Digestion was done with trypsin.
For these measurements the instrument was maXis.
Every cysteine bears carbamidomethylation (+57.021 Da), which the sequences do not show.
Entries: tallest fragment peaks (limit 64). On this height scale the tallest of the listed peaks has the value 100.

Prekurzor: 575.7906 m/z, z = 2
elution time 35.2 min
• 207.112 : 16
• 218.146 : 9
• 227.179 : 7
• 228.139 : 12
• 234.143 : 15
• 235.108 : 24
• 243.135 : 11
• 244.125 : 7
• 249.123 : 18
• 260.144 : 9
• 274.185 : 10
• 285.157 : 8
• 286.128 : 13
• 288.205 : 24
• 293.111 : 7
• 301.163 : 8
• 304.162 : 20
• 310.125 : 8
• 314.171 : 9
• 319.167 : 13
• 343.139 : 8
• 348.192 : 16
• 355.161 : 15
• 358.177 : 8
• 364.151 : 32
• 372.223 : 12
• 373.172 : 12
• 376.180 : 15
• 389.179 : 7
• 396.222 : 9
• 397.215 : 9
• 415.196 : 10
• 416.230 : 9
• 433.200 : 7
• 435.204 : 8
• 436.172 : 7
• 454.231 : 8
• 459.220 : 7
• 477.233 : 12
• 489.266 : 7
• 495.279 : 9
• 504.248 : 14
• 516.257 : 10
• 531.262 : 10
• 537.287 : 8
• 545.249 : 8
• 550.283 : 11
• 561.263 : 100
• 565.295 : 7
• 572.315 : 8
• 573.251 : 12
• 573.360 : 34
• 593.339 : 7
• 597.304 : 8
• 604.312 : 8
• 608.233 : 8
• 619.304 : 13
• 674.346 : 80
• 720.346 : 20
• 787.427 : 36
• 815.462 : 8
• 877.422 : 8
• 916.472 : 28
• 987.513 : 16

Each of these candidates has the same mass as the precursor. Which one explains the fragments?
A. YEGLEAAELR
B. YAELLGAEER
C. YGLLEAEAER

Final answer: B, YAELLGAEER. Matching b and y ions: 3 for A, 10 for B and 3 for C.

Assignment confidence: 99%
Fragment assignments: 304.162 -> y2, 433.200 -> y3, 561.263 -> y5, 674.346 -> y6, 787.427 -> y7, 916.472 -> y8, 987.513 -> y9, 235.108 -> b2, 364.151 -> b3, 477.233 -> b4, 415.196 -> y3-H2O, 459.220 -> b4-H2O, 207.112 -> a2, 243.135 -> int EL, 314.171 -> int AEL